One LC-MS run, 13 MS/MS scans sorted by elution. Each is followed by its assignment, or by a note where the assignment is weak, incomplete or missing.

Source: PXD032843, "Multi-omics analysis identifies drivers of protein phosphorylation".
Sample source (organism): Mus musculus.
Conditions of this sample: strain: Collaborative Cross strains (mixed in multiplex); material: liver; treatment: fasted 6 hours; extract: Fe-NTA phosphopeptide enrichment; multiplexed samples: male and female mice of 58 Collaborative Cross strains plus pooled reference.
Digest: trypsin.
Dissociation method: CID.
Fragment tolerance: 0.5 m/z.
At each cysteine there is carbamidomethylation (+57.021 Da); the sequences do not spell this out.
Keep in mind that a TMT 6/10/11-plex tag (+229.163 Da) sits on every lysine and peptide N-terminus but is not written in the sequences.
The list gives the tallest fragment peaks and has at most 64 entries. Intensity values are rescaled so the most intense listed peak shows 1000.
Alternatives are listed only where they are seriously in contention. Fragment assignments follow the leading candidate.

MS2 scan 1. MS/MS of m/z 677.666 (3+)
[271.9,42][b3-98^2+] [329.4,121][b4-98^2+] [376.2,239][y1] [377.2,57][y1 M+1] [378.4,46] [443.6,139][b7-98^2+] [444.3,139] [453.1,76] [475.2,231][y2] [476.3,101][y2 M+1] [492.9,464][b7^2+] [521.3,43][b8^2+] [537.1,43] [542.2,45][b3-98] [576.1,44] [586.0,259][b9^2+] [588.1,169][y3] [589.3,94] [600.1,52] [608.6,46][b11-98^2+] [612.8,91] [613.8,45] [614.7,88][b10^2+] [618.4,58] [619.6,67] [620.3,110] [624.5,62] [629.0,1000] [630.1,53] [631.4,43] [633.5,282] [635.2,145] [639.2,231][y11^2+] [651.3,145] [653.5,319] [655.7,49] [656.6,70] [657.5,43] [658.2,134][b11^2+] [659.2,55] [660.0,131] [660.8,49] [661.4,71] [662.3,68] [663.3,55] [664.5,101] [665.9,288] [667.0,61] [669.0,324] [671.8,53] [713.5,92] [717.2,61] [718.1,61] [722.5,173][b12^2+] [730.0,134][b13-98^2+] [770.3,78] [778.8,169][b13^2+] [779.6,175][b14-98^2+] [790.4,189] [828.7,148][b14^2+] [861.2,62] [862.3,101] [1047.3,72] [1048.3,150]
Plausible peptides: {"RS[Phospho]SDGGDGEGSELVK": "more likely than not, 65%", "RSS[Phospho]DGGDGEGSELVK": "less likely, 30%"}
The peaks do not settle the modification site.

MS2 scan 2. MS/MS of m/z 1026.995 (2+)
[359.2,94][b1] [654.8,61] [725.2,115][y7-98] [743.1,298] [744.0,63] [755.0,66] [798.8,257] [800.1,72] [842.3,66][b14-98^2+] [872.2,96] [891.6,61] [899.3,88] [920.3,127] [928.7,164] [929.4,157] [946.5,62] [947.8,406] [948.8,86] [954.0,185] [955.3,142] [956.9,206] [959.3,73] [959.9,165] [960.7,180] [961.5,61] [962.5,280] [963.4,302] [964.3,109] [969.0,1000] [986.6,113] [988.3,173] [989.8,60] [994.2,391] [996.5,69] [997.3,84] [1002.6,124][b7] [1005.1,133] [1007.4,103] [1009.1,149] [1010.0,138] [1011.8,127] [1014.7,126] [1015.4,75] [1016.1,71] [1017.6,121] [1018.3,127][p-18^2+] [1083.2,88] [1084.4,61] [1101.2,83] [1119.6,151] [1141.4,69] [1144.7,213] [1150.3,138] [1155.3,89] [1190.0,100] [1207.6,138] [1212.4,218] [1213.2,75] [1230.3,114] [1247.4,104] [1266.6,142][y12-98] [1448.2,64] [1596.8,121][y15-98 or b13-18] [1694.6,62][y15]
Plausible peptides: {"ESSREALVEPASES[Phospho]PR": "highly likely, 90%", "ESSREALVEPAS[Phospho]ESPR": "less likely, 5%"}
The peaks do not settle the modification site.

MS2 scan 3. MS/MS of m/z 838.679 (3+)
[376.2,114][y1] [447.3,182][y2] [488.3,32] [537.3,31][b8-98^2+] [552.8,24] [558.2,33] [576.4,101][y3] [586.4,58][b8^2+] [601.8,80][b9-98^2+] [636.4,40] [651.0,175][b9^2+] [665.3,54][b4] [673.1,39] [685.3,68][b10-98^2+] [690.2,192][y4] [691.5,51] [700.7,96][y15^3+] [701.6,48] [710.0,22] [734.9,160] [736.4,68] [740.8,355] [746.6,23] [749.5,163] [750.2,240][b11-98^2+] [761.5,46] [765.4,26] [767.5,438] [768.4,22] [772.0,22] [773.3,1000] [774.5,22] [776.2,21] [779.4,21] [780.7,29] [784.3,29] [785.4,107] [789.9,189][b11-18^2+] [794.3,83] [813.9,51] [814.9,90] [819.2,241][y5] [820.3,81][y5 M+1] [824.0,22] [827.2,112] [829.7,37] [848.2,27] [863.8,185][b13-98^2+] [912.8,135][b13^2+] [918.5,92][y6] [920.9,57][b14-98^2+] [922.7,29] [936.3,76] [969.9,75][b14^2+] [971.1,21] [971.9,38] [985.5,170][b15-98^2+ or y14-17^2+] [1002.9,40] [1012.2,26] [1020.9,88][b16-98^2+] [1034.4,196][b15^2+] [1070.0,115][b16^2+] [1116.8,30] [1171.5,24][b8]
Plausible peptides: {"GQLHGS[Phospho]S[Phospho]DES[Phospho]EVENEAK": "highly likely, 95%"}

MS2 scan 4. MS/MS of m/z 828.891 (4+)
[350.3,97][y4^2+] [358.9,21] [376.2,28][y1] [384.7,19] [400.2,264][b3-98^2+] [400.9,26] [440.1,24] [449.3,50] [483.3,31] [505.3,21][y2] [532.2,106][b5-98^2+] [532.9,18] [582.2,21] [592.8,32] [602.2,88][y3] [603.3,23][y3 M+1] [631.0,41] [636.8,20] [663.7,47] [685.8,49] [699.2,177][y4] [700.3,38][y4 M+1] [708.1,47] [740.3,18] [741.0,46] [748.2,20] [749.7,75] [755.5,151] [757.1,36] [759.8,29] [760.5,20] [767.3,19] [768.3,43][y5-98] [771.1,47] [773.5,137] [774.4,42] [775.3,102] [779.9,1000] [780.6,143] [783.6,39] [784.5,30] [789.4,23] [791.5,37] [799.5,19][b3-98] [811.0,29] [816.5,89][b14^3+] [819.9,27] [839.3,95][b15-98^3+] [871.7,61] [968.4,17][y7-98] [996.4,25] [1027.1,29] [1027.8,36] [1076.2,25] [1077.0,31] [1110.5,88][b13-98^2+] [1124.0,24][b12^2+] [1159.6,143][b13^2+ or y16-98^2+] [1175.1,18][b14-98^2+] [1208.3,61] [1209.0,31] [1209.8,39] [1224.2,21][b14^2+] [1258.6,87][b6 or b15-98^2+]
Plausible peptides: {"EKT[Phospho]PS[Phospho]PKEEDEEAES[Phospho]PPEK": "more likely than not, 75%", "other": "less likely, 25%"}

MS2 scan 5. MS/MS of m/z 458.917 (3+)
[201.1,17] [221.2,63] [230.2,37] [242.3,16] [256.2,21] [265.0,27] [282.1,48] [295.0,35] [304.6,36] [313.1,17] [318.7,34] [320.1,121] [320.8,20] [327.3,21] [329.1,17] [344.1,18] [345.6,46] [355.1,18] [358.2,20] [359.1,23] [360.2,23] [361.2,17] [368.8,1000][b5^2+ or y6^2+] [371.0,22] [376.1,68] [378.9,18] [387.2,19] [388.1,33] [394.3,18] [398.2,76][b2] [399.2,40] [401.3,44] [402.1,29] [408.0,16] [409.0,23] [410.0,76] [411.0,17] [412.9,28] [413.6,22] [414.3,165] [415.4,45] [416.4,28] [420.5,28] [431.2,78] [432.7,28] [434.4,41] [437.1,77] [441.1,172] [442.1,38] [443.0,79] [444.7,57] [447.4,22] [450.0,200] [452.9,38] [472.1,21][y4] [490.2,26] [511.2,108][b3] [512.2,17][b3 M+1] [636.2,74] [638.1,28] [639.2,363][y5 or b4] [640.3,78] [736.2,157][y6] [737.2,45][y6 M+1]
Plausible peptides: {"PALQPS[Phospho]PSIR": "highly likely, 85%", "PALQPSPS[Phospho]IR": "less likely, 5%"}
The peaks do not settle the modification site.

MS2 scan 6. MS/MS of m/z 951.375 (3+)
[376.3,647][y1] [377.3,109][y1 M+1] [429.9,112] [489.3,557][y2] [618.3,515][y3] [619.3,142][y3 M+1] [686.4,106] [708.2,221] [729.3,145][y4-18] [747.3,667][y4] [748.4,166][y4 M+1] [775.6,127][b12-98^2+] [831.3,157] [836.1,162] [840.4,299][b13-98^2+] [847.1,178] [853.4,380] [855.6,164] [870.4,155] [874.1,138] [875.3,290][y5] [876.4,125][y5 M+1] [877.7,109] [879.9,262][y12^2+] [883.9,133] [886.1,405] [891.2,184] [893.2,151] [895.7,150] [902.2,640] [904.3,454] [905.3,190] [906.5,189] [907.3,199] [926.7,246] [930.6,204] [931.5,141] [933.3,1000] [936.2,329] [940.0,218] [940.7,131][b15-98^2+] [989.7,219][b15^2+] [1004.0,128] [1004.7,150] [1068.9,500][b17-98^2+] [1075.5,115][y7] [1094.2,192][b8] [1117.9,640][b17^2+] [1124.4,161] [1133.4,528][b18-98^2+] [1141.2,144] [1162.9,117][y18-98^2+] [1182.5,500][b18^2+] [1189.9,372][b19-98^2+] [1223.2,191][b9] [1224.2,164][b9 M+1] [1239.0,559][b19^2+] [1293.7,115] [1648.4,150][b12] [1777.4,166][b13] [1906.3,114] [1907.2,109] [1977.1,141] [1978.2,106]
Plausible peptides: {"AESS[Phospho]DS[Phospho]GAES[Phospho]EEEEAQEELK": "less likely, 35%", "AES[Phospho]SDS[Phospho]GAES[Phospho]EEEEAQEELK": "less likely, 30%", "AES[Phospho]S[Phospho]DSGAES[Phospho]EEEEAQEELK": "less likely, 25%"}
The peaks do not settle the modification site.

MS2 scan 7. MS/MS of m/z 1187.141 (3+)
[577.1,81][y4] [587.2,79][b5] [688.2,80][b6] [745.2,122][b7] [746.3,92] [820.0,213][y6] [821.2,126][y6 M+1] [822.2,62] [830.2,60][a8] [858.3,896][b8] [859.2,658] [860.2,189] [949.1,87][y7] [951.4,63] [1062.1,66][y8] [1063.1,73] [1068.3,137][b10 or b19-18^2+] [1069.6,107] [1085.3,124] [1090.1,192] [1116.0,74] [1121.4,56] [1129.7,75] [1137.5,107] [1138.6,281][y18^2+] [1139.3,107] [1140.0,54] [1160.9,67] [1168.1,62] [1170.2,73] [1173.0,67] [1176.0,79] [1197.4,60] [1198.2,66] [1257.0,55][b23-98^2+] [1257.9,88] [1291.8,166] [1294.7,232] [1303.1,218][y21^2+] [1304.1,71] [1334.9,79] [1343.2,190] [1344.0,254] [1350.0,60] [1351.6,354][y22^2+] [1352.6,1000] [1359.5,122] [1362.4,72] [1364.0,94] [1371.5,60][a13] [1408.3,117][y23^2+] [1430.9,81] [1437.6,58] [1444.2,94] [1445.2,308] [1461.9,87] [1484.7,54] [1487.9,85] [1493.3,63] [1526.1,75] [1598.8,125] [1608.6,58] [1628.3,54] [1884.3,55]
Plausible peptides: {"GASAATGIPLESDEDS[Phospho]NDNDNDLENENCM[Oxidation]H": "about even, 50%", "GASAATGIPLES[Phospho]DEDSNDNDNDLENENCM[Oxidation]H": "about even, 40%"}
The peaks do not settle the modification site.

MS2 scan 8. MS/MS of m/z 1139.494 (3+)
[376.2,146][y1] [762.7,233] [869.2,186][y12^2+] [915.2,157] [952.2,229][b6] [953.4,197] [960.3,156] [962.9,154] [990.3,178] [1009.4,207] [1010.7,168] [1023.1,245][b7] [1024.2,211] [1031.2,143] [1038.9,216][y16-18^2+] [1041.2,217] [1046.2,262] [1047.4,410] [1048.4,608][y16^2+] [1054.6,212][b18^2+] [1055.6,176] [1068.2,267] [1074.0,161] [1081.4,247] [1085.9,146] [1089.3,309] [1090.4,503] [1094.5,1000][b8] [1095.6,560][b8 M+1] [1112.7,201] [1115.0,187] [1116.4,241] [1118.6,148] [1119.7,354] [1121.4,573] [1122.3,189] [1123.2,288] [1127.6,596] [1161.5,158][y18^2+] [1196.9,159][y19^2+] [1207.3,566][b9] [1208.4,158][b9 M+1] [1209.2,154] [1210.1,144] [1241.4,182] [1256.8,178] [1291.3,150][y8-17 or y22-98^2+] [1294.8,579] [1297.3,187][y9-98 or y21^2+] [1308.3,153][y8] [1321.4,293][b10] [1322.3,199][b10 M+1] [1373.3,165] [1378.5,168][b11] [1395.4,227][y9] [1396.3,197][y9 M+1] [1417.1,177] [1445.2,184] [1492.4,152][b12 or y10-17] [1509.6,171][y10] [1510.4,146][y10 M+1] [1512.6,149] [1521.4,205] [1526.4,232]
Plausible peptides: {"VEM[Oxidation]MSEAALNGNGEDLNSYDS[Phospho]DDQEK picked at isotope +1": "highly likely, 85%", "other": "less likely, 15%"}

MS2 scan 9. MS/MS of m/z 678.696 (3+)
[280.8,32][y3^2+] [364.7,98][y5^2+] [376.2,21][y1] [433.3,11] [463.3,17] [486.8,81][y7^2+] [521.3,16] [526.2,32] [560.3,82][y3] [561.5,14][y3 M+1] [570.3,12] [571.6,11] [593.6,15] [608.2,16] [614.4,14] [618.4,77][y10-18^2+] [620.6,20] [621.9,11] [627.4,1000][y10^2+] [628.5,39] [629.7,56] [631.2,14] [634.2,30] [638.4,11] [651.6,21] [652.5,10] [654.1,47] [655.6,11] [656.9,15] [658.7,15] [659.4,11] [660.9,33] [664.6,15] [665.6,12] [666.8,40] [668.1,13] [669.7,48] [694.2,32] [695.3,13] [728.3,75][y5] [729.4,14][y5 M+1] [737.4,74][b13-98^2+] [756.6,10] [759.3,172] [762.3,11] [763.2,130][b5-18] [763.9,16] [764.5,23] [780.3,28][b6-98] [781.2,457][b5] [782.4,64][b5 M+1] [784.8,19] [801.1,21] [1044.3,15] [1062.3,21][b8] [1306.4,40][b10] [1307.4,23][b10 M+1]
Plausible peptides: {"SS[Phospho]PTVPPSPFPAPSK": "highly likely, 85%", "S[Phospho]SPTVPPSPFPAPSK": "less likely, 15%"}
The peaks do not settle the modification site.

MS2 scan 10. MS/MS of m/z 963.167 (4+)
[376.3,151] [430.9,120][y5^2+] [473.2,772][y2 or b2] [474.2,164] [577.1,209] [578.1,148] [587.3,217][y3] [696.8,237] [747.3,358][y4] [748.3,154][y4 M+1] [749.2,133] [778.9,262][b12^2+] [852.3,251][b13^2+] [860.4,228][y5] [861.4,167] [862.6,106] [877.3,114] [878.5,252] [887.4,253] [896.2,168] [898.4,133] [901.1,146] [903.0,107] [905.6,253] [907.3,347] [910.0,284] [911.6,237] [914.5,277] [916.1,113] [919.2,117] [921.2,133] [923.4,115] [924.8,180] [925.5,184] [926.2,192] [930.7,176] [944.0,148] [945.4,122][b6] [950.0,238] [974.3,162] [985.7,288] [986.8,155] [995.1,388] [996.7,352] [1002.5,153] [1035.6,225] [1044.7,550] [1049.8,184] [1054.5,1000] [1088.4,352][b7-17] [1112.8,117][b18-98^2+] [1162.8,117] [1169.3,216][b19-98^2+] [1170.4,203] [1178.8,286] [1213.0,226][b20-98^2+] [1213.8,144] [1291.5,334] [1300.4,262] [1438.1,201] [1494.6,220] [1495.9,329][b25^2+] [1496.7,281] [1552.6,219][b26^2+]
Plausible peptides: {"RSSMSS[Phospho]CGSSGYFSS[Phospho]S[Phospho]PTLSSSPPVLCNPK": "less likely, 20%", "RSSMSS[Phospho]CGSSGYFSSS[Phospho]PTLSSS[Phospho]PPVLCNPK": "less likely, 10%", "RSS[Phospho]MSSCGSSGYFSS[Phospho]SPTLSSS[Phospho]PPVLCNPK": "less likely, 10%", "RSSMS[Phospho]SCGSSGYFSS[Phospho]SPTLSSS[Phospho]PPVLCNPK": "less likely, 5%", "other": "about even, 55%"}
The peaks do not settle the modification site.

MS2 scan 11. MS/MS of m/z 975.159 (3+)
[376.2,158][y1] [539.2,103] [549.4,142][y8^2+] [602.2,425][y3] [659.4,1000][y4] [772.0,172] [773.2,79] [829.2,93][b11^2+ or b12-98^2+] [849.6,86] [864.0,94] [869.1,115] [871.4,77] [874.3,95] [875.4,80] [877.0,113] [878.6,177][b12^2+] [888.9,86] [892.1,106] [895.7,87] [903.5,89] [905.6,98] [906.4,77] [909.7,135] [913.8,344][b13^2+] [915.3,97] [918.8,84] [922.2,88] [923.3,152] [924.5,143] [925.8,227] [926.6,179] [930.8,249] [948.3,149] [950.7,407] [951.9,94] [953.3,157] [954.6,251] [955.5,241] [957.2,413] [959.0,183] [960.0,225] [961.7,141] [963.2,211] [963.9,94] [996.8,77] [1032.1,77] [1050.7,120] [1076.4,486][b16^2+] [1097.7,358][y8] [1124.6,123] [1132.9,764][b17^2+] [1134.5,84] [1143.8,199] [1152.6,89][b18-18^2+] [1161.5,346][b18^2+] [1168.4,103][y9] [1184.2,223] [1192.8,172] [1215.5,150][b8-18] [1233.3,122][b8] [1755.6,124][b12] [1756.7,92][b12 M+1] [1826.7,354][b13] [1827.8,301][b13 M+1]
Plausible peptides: {"SLTTPCYT[Phospho]PYYVAPEVLGPEK": "less likely, 35%", "SLTT[Phospho]PCYTPYYVAPEVLGPEK": "less likely, 20%", "SLTTPCYTPY[Phospho]YVAPEVLGPEK": "less likely, 15%", "SLTTPCY[Phospho]TPYYVAPEVLGPEK": "less likely, 10%", "other": "less likely, 20%"}
The peaks do not settle the modification site.

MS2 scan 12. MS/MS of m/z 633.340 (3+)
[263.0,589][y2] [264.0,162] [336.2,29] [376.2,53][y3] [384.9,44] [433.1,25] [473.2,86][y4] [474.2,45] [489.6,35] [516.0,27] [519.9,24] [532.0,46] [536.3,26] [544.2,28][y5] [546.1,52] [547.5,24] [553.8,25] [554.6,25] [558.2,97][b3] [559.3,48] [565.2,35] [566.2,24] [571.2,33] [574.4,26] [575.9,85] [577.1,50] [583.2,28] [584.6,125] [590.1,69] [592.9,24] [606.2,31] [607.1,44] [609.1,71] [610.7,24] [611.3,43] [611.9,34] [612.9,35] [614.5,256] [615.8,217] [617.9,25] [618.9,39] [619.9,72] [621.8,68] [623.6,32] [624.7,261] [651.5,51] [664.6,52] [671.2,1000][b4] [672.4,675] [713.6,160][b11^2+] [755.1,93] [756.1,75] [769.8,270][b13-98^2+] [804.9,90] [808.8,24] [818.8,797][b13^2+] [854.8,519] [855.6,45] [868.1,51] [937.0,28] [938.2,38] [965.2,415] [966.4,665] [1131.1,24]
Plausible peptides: {"QSILPPPQS[Phospho]PAPIPF": "almost certain, 99%"}

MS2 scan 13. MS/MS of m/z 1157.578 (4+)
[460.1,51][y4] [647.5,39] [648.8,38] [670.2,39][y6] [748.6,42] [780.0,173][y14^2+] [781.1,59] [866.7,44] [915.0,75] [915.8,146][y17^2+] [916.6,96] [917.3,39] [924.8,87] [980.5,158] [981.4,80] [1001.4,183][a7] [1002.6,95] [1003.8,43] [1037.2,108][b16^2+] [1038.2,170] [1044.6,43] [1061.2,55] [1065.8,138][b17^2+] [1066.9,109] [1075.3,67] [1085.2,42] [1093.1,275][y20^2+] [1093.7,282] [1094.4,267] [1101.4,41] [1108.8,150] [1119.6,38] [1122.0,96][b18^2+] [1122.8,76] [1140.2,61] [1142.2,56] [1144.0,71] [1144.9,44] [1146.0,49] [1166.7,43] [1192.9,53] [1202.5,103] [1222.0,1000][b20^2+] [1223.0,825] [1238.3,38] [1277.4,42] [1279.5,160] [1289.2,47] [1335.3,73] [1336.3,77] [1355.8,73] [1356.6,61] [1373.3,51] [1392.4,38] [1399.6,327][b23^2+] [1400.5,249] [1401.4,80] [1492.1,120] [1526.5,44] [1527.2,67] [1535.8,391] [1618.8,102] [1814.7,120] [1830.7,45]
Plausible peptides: {"QLTACPELPHNVQEILGLAQPEEPSSPSPPVS[Phospho]PM[Oxidation]PLSPTR picked at isotope +1": "less likely, 35%", "QLTACPELPHNVQEILGLAQPEEPSSPS[Phospho]PPVSPM[Oxidation]PLSPTR picked at isotope +1": "less likely, 20%", "QLTACPELPHNVQEILGLAQPEEPSSPSPPVSPM[Oxidation]PLS[Phospho]PTR picked at isotope +1": "less likely, 10%", "QLTACPELPHNVQEILGLAQPEEPSS[Phospho]PSPPVSPM[Oxidation]PLSPTR picked at isotope +1": "less likely, 10%", "other": "less likely, 25%"}
The peaks do not settle the modification site.